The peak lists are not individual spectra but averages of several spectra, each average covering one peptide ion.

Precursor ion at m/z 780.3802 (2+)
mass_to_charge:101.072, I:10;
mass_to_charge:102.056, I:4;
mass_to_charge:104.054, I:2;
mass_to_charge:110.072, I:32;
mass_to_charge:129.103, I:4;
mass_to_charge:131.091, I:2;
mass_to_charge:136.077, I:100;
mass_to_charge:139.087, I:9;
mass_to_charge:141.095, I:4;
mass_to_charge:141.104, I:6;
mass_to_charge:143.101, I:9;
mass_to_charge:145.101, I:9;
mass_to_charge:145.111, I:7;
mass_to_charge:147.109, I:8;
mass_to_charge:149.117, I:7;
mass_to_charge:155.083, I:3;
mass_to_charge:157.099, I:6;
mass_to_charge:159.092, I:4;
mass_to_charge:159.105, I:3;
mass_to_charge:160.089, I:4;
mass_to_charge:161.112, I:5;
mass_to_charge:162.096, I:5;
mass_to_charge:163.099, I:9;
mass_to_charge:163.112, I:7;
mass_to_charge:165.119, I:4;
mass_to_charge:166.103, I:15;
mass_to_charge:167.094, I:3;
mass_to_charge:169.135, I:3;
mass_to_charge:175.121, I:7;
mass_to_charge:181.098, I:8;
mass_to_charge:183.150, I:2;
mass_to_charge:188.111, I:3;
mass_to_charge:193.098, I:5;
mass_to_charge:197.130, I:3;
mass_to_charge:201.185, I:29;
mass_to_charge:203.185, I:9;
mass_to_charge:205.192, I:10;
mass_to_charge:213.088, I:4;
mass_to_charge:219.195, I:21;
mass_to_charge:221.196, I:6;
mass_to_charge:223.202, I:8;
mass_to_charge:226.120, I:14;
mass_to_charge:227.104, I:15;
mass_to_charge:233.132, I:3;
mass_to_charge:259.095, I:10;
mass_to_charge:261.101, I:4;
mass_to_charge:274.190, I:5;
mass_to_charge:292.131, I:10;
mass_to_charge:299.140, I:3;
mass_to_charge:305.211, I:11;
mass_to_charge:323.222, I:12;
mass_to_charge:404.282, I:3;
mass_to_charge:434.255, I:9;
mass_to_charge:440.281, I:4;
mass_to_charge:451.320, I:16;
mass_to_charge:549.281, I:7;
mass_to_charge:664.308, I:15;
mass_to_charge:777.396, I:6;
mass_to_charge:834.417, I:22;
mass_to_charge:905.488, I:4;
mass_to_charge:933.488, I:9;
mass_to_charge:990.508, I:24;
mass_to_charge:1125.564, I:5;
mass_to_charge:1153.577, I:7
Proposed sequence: [iTRAQ8plex]-EN[Deamidated]DLGVGYYQP, probability 0.99
Modified residues: an iTRAQ 8-plex tag on the N-terminus and deamidation on N2 | Calculated mass: 1558.7458 Da | Backbone bonds with an ion: 8 of 10 | Protein match: tRNA-2-methylthio-N(6)-dimethylallyladenosine synthase (miaB, P0AEI1) | Protein positions: 464-474 | Residues the ladder does not order: Y9-P11
Identified fragments:
101.072 → imm Q
102.056 → imm E
136.077 → imm Y
226.120 → y2-H2O
227.104 → y2-NH3
305.211 → tag ion
434.255 → b1
549.281 → b2
664.308 → b3
777.396 → b4
834.417 → b5
905.488 → a6
933.488 → b6
990.508 → b7
1125.564 → a8
1153.577 → b8

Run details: Taxonomy: Escherichia coli. Fragmentation mode: HCD.